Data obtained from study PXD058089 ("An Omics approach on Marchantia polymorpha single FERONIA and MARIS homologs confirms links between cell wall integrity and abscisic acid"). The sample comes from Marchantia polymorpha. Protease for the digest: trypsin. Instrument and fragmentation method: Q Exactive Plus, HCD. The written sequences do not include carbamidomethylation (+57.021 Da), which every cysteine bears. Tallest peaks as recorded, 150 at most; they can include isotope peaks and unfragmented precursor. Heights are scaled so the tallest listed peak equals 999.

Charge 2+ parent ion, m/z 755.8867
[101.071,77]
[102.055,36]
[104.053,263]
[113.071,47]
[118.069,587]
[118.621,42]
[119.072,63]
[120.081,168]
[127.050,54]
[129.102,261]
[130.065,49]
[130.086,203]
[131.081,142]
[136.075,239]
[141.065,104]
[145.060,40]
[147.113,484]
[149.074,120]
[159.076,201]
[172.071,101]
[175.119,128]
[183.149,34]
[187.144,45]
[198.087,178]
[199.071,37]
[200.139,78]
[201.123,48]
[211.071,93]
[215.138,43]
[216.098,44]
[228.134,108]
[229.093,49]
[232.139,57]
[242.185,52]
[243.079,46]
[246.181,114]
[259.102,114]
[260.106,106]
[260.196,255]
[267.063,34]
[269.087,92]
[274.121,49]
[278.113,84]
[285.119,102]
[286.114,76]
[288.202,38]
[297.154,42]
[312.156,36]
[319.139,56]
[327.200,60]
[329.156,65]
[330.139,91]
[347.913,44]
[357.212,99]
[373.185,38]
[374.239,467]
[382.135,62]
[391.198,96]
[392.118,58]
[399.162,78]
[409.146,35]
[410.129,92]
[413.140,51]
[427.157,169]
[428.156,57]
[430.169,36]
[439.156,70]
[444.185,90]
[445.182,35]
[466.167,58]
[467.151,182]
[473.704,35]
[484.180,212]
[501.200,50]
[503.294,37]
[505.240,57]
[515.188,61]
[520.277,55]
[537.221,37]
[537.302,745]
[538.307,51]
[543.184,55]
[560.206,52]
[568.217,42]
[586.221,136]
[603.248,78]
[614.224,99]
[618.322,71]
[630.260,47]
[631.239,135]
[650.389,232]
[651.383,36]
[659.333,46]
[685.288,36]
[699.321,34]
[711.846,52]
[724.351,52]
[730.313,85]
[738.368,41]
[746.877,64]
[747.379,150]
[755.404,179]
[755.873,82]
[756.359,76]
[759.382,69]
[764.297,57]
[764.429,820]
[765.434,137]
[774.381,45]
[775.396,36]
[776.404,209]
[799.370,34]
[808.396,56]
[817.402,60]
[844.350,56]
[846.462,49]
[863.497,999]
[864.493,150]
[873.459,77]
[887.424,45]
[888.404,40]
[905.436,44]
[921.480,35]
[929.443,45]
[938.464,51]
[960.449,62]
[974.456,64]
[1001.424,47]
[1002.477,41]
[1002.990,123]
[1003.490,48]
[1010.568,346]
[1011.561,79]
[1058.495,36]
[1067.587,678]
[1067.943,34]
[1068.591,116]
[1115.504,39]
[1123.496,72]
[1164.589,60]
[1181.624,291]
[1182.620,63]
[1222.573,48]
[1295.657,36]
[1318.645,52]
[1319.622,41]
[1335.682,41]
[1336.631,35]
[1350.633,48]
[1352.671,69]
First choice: ASGNNGFVNIYNLK
Probability correct: 99%
Close rivals: none
PTMs: none
Chemical formula: C67H103N19O21
Calculated mass: 1509.7576 Da
Error: +0.8 ppm
Bonds covered: 12 of 13
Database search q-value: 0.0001
Observed mass: 1509.759 Da
Residues the ladder does not order: A1-S2
What each peak is: 120.081 immonium F, 127.050 int(SG-H2O), 129.102 y1-H2O, 130.086 y1-NH3, 131.081 a2, 136.075 immonium Y, 141.065 b2-H2O, 145.060 int(SG), 147.113 y1, 159.076 b2, 172.071 int(GN), 198.087 b3-H2O, 200.139 int(NI-CO), 216.098 b3, 228.134 int(NI), 229.093 int(NN), 242.185 y2-H2O, 259.102 int(SGN), 260.196 y2, 278.113 int(YN), 286.114 int(GNN), 319.139 int(NGF), 327.200 int(VNI), 330.139 b4, 357.212 y3-NH3, 374.239 y3, 391.198 int(NIY), 427.157 b5-NH3, 428.156 b5-NH3 13C, 444.185 b5, 484.180 b6-NH3, 501.200 b6, 505.240 int(NIYN), 520.277 y4-NH3, 537.302 y4, 538.307 y4 13C, 630.260 b7-H2O, 631.239 b7-NH3, 650.389 y5, 711.846 y13-NH3^2, 730.313 b8-NH3, 746.877 p-H2O^2, 747.379 p-NH3^2, 764.429 y6, 765.434 y6 13C, 844.350 b9-NH3, 846.462 y7-NH3, 863.497 y7, 864.493 y7 13C, 1010.568 y8, 1067.587 y9, 1068.591 y9 13C, 1181.624 y10, 1182.620 y10 13C, 1335.682 y12-NH3